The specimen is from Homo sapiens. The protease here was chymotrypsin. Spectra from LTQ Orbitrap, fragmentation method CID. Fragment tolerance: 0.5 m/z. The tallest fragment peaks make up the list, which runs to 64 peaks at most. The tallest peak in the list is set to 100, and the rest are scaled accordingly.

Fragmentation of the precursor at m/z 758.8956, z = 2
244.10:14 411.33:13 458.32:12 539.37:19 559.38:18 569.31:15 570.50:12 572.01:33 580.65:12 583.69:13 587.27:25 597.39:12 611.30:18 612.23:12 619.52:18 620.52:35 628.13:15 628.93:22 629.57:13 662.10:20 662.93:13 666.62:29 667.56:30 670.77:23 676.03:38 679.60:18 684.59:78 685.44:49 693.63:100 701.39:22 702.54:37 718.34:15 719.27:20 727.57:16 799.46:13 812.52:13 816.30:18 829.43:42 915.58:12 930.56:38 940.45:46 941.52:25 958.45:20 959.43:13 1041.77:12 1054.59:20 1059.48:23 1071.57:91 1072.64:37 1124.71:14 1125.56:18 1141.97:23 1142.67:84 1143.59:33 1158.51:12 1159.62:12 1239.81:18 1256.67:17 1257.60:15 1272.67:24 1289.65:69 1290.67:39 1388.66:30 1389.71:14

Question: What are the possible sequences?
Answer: KVTEENKELANEL (99%)

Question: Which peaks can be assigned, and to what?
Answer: 244.10 -> y2-17 | 458.32 -> b4 | 559.38 -> y5 | 569.31 -> b5-18 | 572.01 -> b10^2 | 587.27 -> b5 | 628.93 -> b11^2 | 693.63 -> b12^2 | 701.39 -> b6 | 799.46 -> y7-17 | 816.30 -> y7 | 829.43 -> b7 | 930.56 -> y8 | 940.45 -> b8-18 | 941.52 -> b8-18 isotope | 958.45 -> b8 | 959.43 -> b8 isotope | 1054.59 -> b9-17 | 1059.48 -> y9 | 1071.57 -> b9 | 1072.64 -> b9 isotope | 1125.56 -> b10-17 | 1142.67 -> b10 | 1143.59 -> b10 isotope | 1256.67 -> b11 | 1257.60 -> b11 isotope | 1289.65 -> y11 | 1290.67 -> y11 isotope | 1388.66 -> y12 | 1389.71 -> y12 isotope

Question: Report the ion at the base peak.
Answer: m/z 693.63 is b12^2: the first 12 residues (KVTEENKELANE), charge 2+.

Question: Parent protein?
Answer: Thrombospondin-1 (THBS1, P07996), residues 300 to 312.